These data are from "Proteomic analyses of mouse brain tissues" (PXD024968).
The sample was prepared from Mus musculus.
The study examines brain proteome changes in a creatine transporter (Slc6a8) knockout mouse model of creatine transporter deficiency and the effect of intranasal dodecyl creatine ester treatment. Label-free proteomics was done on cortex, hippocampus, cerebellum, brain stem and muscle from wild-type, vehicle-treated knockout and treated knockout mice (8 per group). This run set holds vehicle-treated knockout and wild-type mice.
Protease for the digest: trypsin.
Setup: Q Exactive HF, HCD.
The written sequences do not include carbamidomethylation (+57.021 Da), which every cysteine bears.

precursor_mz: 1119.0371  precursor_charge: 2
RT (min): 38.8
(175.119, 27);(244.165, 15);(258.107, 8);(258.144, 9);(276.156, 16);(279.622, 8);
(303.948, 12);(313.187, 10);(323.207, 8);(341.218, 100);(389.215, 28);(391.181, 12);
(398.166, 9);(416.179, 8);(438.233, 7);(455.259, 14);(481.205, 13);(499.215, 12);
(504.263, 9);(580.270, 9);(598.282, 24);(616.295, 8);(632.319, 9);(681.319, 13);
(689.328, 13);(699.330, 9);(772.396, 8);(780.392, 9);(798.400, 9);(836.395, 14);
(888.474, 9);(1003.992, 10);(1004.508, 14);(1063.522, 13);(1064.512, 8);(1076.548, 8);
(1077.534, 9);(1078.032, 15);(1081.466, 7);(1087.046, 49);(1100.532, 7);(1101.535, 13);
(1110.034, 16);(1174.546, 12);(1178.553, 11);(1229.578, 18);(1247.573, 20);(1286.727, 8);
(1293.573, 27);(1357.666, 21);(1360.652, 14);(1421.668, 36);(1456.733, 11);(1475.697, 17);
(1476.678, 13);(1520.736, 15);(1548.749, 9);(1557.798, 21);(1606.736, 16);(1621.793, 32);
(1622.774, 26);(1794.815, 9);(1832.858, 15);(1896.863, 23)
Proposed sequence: TEGGATVTVKDDQVFSM[Oxidation]NPPK (confident)
Mods: oxidation on M17
Molecular formula: C95H153N25O35S
Backbone bonds with an ion: 13 of 20
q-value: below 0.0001
Protein match: Myosin-4 (Myh4, Q5SX39)
Residues: 64-84
Measured neutral mass: 2236.060 Da
Labelled peaks:
(175.119, 27) ?;(244.165, 15) y2;(258.107, 8) ?;(258.144, 9) ?;(276.156, 16) ?;(279.622, 8) ?;
(303.948, 12) ?;(313.187, 10) ?;(323.207, 8) y3-H2O;(341.218, 100) y3;(389.215, 28) ?;(391.181, 12) ?;
(398.166, 9) b5-H2O;(416.179, 8) b5;(438.233, 7) y4-NH3;(455.259, 14) y4;(481.205, 13) ?;(499.215, 12) b6-H2O;
(504.263, 9) ?;(580.270, 9) ?;(598.282, 24) b7-H2O;(616.295, 8) b7;(632.319, 9) ?;(681.319, 13) ?;
(689.328, 13) y6;(699.330, 9) b8-H2O;(772.396, 8) y7-CH4SO;(780.392, 9) ?;(798.400, 9) b9-H2O;(836.395, 14) y7;
(888.474, 9) ?;(1003.992, 10) y19++;(1004.508, 14) ?;(1063.522, 13) y9;(1064.512, 8) ?;(1076.548, 8) ?;
(1077.534, 9) ?;(1078.032, 15) ?;(1081.466, 7) ?;(1087.046, 49) p-CH4SO++;(1100.532, 7) ?;(1101.535, 13) ?;
(1110.034, 16) p-H2O++;(1174.546, 12) b12;(1178.553, 11) y10;(1229.578, 18) y11-CH4SO;(1247.573, 20) ?;(1286.727, 8) ?;
(1293.573, 27) y11;(1357.666, 21) y12-CH4SO;(1360.652, 14) ?;(1421.668, 36) y12;(1456.733, 11) y13-CH4SO;(1475.697, 17) ?;
(1476.678, 13) ?;(1520.736, 15) y13;(1548.749, 9) b15;(1557.798, 21) y14-CH4SO;(1606.736, 16) ?;(1621.793, 32) y14;
(1622.774, 26) ?;(1794.815, 9) ?;(1832.858, 15) b18-CH4SO;(1896.863, 23) b18
Probable co-eluting peptide: LAQESTM[Oxidation]DVENDKQQLDEK, charge 2, m/z 1119.02; its peaks: y2 276.16, b3 313.19, y3 391.18, y4 504.26, y5 632.32, y7 888.47